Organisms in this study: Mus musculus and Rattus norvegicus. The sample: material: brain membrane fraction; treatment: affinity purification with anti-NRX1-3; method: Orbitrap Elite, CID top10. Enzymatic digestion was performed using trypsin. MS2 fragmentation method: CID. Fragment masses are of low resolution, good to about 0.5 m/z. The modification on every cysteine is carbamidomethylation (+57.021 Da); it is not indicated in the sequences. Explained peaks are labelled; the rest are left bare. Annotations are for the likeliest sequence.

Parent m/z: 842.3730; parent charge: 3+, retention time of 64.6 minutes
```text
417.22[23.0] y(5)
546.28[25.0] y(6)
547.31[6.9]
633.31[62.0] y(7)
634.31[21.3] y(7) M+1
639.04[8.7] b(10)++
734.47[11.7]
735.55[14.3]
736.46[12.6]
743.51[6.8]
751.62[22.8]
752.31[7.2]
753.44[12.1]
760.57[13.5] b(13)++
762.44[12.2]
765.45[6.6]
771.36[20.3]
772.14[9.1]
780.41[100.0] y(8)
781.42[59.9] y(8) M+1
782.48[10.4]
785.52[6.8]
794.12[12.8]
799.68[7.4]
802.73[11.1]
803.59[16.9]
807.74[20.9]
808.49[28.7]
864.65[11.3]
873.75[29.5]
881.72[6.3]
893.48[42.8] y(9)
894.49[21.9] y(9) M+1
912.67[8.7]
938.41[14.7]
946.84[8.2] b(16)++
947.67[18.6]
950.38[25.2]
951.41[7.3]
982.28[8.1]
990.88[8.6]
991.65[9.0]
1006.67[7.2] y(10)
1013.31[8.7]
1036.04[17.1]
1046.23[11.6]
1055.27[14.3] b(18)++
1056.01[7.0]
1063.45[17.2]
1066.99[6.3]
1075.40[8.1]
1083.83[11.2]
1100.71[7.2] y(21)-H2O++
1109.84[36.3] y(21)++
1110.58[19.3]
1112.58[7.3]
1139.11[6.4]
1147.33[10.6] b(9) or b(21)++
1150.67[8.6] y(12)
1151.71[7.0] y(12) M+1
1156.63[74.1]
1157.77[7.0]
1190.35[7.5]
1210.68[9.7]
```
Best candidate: FCSEEEHPMEVGSLLFSEGGAGR
P(correct): 99%
PTMs: only the fixed ones | Molecular formula: C107H161N29O38S2 | Cleavages seen: 9 of 22 | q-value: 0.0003 | Precursor neutral mass: 2524.097 Da | Stretches of unproven order: F1-C2, S3-E10, G12-S13, G19-R23